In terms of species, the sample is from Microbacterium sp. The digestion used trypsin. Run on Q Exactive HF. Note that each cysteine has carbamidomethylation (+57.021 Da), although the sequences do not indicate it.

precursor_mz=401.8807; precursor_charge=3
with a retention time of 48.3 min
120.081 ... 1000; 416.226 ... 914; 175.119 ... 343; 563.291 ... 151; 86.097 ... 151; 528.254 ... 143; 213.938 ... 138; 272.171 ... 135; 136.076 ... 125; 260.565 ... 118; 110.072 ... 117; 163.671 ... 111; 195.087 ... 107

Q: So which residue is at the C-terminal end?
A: That is arginine (R).

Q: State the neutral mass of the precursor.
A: It is 1202.620 Da, since (m/z − 1.00728) × 3 gives that value.

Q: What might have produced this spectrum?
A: {"VGHAYLFSGPR": 0.99}

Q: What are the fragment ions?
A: 86.097 = imm. L/I, 110.072 = imm. H, 120.081 = imm. F, 136.076 = imm. Y, 175.119 = y1, 195.087 = int(GH), 272.171 = y2, 416.226 = y4, 528.254 = b5, 563.291 = y5

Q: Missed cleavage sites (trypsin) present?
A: It has none.